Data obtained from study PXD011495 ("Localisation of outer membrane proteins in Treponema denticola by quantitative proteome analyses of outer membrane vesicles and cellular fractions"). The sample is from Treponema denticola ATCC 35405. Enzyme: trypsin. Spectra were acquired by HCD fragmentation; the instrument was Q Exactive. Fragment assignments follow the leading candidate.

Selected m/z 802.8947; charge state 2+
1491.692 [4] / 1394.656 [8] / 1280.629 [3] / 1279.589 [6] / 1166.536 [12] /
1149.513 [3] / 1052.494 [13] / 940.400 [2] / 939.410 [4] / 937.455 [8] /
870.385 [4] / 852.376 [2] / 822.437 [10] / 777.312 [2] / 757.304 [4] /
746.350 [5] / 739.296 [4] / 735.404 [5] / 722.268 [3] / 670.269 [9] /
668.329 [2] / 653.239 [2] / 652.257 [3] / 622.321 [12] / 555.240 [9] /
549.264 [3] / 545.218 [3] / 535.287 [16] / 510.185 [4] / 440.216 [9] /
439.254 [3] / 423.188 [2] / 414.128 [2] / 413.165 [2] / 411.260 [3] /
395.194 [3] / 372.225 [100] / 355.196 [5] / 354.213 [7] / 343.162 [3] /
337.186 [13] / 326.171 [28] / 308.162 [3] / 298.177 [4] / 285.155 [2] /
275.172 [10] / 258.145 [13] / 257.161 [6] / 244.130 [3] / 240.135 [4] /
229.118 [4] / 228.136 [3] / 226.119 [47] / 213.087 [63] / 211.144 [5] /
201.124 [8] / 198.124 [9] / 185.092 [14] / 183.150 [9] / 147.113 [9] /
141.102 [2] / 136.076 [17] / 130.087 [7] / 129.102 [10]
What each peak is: 147.11 -> y1 +K | 275.17 -> y2 +Q | 372.23 -> y3 +P | 535.29 -> y4 +Y | 622.32 -> y5 +S | 735.40 -> y6 +L | 822.44 -> y7 +S | 937.46 -> y8 +D | 1052.49 -> y9 +D | 1166.54 -> y10 +N | 1394.66 -> y12 +DL | 1491.69 -> y13 +P | 746.35 -> y13^2+ | 211.14 -> b2 +IP | 326.17 -> b3 +D | 439.25 -> b4 +L | 668.33 -> b6 +ND | 870.39 -> b8 +DS | 129.10 -> y1-H2O | 130.09 -> y1-NH3 | 257.16 -> y2-H2O | 258.15 -> y2-NH3 | 354.21 -> y3-H2O | 355.20 -> y3-NH3 | 1149.51 -> y10-NH3 | 308.16 -> b3-H2O | 852.38 -> b8-H2O | 183.15 -> a2 | 298.18 -> a3 | 411.26 -> a4 | 185.09 -> int PD-CO | 198.12 -> int PQ-CO | 201.12 -> int SL | 213.09 -> int PD | 226.12 -> int PQ | 228.14 -> int LN | 229.12 -> int DL | 343.16 -> int DLN | 440.22 -> int PDLN | 555.24 -> int PDLND | 670.27 -> int PDLNDD | 136.08 -> Imm-Y
Assignment: IPDLNDDSLSYPQK
Probability: 0.99
PTMs: none | Molecular formula: C70H109N17O26 | Theoretical neutral mass: 1603.7730 Da | Precursor mass error: +1.2 ppm | Explained intensity: 87% | Bonds covered: 13 of 13 | Protein match: Methyl-accepting chemotaxis protein (TDE_2270, Q73KE8) | Location: 76-89 | Species: Treponema denticola | Order taken from the database: none